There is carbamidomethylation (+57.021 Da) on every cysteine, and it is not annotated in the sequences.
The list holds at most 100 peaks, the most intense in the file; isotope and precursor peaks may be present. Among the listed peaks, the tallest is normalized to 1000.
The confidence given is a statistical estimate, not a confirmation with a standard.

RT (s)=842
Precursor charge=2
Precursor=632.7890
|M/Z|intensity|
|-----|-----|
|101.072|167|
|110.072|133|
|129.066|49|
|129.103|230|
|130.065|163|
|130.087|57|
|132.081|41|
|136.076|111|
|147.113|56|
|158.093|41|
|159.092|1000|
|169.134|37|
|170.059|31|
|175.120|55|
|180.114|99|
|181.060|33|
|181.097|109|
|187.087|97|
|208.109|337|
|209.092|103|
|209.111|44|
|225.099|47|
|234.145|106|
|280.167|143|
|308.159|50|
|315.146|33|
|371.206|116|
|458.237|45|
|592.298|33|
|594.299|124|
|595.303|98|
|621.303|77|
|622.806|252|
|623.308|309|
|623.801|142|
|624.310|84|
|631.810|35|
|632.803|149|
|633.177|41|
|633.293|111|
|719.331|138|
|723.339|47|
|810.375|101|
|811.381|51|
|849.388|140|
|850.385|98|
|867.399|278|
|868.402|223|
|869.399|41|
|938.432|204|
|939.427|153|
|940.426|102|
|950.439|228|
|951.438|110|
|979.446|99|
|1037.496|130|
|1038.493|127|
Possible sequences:
* GAWTNNYSHSK | firm
Mods: none
Chemical formula: C55H77N17O18
Share of listed intensity explained: 39%
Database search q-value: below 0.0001
Source protein: Phosphatidylinositol N-acetylglucosaminyltransferase subunit A (PIGA, P37287)
Location: 462-472
Measured neutral mass: 1263.563 Da
Labelled peaks: [(159.092, "imm. W"), (129.103, "y1-H2O"), (950.439, "y8"), (101.072, "a2"), (849.388, "y7"), (110.072, "imm. H"), (371.206, "y3"), (136.076, "imm. Y"), (951.438, "y8 iso1"), (234.145, "y2"), (850.385, "y7 iso1"), (621.303, "y5"), (130.087, "y1-NH3"), (147.113, "y1"), (129.066, "b2"), (225.099, "internal-SH"), (458.237, "y4"), (315.146, "b3")]

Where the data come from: Organism(s): Homo sapiens. The sample: strain: HepG2; material: cells; genotype: FLAG-tagged Fam20C overexpression; extract: anti-FLAG immunoprecipitation, in-gel digest. For digestion, trypsin was used. Spectra from Q Exactive, fragmentation method HCD.